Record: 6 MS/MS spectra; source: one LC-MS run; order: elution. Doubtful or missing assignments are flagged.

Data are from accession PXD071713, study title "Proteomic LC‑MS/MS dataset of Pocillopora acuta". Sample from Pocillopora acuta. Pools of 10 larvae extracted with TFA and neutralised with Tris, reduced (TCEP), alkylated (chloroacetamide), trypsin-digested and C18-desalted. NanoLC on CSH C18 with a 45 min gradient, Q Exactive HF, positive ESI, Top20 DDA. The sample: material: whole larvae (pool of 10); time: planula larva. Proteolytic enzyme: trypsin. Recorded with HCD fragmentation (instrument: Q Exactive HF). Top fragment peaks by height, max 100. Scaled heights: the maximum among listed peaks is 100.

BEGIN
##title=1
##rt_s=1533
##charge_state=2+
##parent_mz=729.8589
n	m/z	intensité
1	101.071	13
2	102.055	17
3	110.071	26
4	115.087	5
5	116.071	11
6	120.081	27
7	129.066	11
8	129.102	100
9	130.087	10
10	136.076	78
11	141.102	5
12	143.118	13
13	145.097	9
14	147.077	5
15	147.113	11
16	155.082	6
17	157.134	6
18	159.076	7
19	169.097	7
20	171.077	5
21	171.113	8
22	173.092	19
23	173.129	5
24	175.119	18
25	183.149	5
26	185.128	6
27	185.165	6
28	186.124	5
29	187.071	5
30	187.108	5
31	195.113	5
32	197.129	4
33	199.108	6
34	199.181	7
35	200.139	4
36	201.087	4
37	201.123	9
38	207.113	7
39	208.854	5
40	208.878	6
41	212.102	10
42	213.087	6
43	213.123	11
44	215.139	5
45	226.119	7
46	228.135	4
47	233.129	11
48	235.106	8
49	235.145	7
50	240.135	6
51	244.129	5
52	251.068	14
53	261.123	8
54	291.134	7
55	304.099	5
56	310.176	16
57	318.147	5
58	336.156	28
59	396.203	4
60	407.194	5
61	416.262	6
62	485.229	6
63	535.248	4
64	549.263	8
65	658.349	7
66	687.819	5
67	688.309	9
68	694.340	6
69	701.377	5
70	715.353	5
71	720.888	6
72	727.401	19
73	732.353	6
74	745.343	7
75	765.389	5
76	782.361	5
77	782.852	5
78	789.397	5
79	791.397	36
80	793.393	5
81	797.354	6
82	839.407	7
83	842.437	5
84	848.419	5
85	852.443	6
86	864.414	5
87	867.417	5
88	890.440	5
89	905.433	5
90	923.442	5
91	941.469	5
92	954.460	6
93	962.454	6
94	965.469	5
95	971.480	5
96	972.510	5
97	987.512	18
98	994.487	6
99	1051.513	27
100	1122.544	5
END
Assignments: 129.102: y1-H2O+; 136.076: immonium Y; 791.397: y7+; 336.156: b3+; 1051.513: y9+; 727.401: y7-CH4SO+; 173.092: b2+; 987.512: y9-CH4SO+; 102.055: immonium E; 147.113: y1+; 130.087: y1-NH3+; 145.097: a2+; 954.460: y8+; 694.340: y6+; 155.082: b2-H2O+; 1122.544: y10+; 318.147: b3-H2O+; 407.194: b4+; 396.203: y7++
First choice: TAYAPYPGEITM[+15.9949]K with an M+1 precursor - 0.90; else TAYAPYP[+15.9949]GEITMK with an M+1 precursor - 0.10

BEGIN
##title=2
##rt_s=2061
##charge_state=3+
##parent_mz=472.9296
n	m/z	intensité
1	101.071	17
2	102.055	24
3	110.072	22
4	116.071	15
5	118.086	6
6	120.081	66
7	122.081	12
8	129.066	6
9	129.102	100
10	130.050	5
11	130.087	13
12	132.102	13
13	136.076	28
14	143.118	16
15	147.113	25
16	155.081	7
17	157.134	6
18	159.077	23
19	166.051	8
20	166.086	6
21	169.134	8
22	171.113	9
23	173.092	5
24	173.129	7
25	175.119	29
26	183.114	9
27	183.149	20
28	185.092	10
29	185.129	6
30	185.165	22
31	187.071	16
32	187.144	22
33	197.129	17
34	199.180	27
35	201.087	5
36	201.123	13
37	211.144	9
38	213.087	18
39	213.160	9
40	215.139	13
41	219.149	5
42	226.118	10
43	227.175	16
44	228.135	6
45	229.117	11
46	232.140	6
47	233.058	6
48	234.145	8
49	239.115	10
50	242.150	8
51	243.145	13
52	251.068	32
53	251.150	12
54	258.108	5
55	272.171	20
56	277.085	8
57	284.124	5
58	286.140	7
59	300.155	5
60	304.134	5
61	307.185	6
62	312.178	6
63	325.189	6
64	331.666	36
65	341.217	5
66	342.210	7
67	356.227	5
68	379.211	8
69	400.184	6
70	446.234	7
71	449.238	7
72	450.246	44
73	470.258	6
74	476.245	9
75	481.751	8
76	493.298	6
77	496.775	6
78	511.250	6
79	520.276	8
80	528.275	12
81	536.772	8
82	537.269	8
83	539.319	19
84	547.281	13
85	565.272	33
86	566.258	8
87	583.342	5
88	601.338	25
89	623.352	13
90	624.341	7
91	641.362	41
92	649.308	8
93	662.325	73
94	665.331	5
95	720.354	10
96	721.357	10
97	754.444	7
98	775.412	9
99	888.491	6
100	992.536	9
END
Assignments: 662.325: y6+; 120.081: immonium F; 450.246: y4+; 641.362: b6+; 331.666: y6++; 565.272: y5+; 175.119: y1+; 159.077: a2+; 187.071: b2+; 623.352: b6-H2O+; 528.275: b5+; 775.412: y7+; 379.211: y3+; 286.140: b3+; 624.341: b6-NH3+; 754.444: b7+; 888.491: y8+; 232.140: y2+; 400.184: b4+; 312.178: b6-H2O++; 511.250: b5-NH3+; 356.227: int. NKL; 284.124: int. PDA
First choice: DAVNKLIPDAFGR with an M+1 precursor - 0.99

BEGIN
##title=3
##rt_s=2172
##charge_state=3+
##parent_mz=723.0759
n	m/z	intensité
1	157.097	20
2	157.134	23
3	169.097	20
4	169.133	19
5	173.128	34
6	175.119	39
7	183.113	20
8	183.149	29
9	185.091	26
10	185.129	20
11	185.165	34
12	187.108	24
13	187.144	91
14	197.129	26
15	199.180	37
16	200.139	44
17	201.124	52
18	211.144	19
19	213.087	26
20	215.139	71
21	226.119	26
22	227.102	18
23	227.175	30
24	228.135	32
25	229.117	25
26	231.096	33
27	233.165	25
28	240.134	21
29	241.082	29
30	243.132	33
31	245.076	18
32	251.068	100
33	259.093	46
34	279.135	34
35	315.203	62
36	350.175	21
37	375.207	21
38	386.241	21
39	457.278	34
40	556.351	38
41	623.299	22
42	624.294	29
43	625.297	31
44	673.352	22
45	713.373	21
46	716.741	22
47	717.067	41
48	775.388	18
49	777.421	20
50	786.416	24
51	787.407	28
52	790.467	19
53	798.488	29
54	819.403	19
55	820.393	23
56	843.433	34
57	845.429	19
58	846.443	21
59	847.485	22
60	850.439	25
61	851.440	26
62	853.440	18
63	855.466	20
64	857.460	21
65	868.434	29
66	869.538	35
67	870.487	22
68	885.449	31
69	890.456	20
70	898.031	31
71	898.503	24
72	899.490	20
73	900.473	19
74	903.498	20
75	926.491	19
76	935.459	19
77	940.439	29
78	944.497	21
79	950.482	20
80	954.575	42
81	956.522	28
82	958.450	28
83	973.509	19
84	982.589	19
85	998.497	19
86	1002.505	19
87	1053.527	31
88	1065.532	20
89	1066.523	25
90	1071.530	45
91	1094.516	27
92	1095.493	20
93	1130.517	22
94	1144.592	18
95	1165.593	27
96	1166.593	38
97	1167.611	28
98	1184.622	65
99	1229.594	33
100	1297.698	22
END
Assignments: 1184.622: b10+; 315.203: y3+; 201.124: y2-NH3+; 259.093: b2+; 1071.530: b9+; 200.139: y2-H2O+; 954.575: y18++; 717.067: prec-NH3+++; 556.351: y6+; 1166.593: b10-H2O+; 843.433: b7+; 457.278: y5+; 231.096: a2+; 898.031: y17++; 1053.527: b9-H2O+; 241.082: b2-H2O+; 940.439: b8-H2O+; 798.488: y8+; 958.450: b8+; 1167.611: b10-NH3+; 716.741: prec-H2O+++; 1297.698: b11+; 847.485: y16++; 386.241: y4+; 240.134: int. AAP; 855.466: b15++; 982.589: y10+
First choice: EELTDVRDLILANKVAAPAK with an M+1 precursor - 0.99

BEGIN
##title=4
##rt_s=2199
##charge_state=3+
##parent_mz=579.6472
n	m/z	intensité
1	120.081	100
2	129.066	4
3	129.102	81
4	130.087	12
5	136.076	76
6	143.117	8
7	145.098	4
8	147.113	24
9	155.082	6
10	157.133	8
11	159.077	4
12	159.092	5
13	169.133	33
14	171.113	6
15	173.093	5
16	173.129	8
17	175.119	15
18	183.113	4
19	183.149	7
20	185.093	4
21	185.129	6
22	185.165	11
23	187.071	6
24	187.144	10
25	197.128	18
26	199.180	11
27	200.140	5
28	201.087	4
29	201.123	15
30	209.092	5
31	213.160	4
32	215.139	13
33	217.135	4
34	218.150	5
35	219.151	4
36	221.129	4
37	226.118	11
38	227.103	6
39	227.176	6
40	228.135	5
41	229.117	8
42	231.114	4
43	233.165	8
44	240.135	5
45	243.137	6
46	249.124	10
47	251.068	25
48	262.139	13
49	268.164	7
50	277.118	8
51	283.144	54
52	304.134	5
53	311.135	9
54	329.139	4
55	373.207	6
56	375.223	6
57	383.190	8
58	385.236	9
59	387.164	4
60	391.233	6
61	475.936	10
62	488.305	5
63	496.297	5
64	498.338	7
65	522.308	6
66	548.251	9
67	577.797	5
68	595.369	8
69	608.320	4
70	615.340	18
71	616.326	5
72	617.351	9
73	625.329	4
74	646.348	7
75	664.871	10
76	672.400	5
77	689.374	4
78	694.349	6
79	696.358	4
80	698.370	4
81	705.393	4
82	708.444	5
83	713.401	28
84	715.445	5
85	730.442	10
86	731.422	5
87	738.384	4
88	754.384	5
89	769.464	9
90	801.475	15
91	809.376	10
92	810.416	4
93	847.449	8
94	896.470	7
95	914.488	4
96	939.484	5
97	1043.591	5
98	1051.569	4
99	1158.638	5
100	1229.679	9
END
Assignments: 120.081: immonium F; 129.102: y1-H2O+; 136.076: immonium Y; 283.144: a2+; 713.401: y13++; 147.113: y1+; 615.340: y11++; 801.475: y7+; 262.139: y2+; 130.087: y1-NH3+; 664.871: y12++; 475.936: y13+++; 1229.679: y11+; 617.351: y5+; 311.135: b2+; 383.190: int. PVAD; 268.164: int. PVA; 522.308: y9++; 375.223: y3+; 1158.638: y10+; 488.305: y4+; 625.329: int. PVADNK
First choice: YFPVADNKAIELLDK with an M+1 precursor - 0.99

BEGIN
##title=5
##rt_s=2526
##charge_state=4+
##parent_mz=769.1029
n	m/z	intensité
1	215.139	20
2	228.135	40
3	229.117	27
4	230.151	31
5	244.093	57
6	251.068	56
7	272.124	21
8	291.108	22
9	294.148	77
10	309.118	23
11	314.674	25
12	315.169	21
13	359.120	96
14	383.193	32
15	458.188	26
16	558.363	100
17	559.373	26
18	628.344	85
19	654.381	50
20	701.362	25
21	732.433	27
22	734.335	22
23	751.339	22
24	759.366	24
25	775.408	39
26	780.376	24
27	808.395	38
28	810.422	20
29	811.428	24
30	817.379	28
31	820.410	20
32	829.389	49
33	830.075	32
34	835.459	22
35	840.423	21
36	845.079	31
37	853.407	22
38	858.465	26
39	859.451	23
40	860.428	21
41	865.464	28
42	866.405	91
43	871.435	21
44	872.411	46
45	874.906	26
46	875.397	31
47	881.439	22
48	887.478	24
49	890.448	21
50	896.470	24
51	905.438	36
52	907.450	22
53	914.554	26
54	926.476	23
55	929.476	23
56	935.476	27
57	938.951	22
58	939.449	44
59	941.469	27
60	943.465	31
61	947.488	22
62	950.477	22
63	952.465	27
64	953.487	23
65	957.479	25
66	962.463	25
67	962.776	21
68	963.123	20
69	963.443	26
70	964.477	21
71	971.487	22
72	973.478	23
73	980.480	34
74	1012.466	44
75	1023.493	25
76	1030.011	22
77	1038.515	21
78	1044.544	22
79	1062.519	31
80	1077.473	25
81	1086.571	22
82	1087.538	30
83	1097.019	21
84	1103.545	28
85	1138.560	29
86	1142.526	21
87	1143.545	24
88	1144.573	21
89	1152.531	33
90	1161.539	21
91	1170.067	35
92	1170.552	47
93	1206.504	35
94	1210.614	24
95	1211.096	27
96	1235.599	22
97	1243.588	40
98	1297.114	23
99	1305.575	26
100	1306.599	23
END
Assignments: 359.120: b4+; 866.405: y7-CH4SO+; 294.148: y2+; 244.093: b3+; 829.389: y21+++; 939.449: y16++ isotope; 1012.466: y17++; 1243.588: y21++; 1206.504: y9+; 1170.067: y20++; 980.480: y17-CH4SO++; 230.151: y2-CH4SO+; 875.397: b17-NH3++; 1062.519: b20-H2O++; 817.379: y14++; 458.188: b5+; 1305.575: y10+; 874.906: y15++; 1077.473: y8+; 962.463: y25+++; 780.376: y20+++; 1306.599: b12-NH3+; 938.951: y16++; 1161.539: y20-NH3++; 272.124: int. GDV
First choice: DAGDVQFTDVFKDGTGIVEFSRYDDM[+15.9949]K with an M+2 precursor - 0.90; else DAGDVQ[+0.9840]FTDVFKDGTGIVEFSRYDDM[+15.9949]K with an M+1 precursor - 0.05

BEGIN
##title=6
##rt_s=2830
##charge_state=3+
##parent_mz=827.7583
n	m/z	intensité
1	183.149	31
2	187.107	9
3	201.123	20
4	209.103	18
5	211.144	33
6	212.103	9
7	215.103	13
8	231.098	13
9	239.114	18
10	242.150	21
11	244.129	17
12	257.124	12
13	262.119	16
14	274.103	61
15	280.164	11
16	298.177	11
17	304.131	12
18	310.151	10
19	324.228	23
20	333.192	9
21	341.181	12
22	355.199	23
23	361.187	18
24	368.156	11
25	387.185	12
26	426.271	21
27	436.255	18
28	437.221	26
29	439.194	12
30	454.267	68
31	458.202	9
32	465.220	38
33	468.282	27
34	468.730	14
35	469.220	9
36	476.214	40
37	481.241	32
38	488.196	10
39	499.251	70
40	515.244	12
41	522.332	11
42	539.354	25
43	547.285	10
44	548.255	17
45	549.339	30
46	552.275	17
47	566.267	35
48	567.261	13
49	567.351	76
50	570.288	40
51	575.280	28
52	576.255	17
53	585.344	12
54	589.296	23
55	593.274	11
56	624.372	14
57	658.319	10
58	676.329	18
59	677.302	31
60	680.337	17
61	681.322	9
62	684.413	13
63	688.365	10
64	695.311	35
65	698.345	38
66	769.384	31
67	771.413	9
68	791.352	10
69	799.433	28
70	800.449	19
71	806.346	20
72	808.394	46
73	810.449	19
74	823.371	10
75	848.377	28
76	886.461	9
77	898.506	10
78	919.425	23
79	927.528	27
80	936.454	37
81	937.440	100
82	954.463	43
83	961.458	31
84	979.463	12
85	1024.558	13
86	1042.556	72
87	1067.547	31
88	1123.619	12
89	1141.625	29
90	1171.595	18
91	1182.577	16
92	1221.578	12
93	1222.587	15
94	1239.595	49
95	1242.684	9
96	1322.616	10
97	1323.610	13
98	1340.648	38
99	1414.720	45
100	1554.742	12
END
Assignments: 937.440: y9-NH3+; 567.351: b6+; 1042.556: b11+; 499.251: y4+; 454.267: b5+; 274.103: int. TGD; 1239.595: y12+; 808.394: y8-H2O+; 1414.720: b15+; 954.463: y9+; 570.288: y5+; 698.345: y6+; 1340.648: y13+; 936.454: y9-H2O+; 211.144: int. PL; 481.241: y4-H2O+; 769.384: y7+; 1067.547: y10+; 183.149: int. PL-CO; 549.339: b6-H2O+; 1141.625: b12+; 927.528: b10+; 539.354: a6+; 324.228: int. PLI; 355.199: int. GSPL; 426.271: a5+; 242.150: int. LQ; 201.123: int. VT; 810.449: b9-H2O+; 209.103: int. AH; 239.114: int. HT; 436.255: b5-H2O+; 361.187: int. GGFV; 680.337: y6-H2O+; 552.275: y5-H2O+; 244.129: b3+; 262.119: int. GGF; 1182.577: y11+; 1222.587: y12-H2O+ isotope; 624.372: b7+; 468.730: y9-H2O++; 215.103: int. VD; 231.098: int. TE; 1323.610: y13-NH3+; 341.181: b4+; 257.124: int. QGA; 1221.578: y12-H2O+; 439.194: int. AHTE; 585.344: int. PLIGGF; 1554.742: y15+; 387.185: int. TGDL; 1123.619: b12-H2O+; 368.156: int. HTE; 280.164: int. SPL-H2O; 298.177: int. SPL; 310.151: int. AHT; 469.220: y9-NH3++; 681.322: y6-NH3+; 187.107: int. VD-CO; 1242.684: b13+
First choice: VGSPLIGGFVDVTGDLQGAQAHTEL - 0.75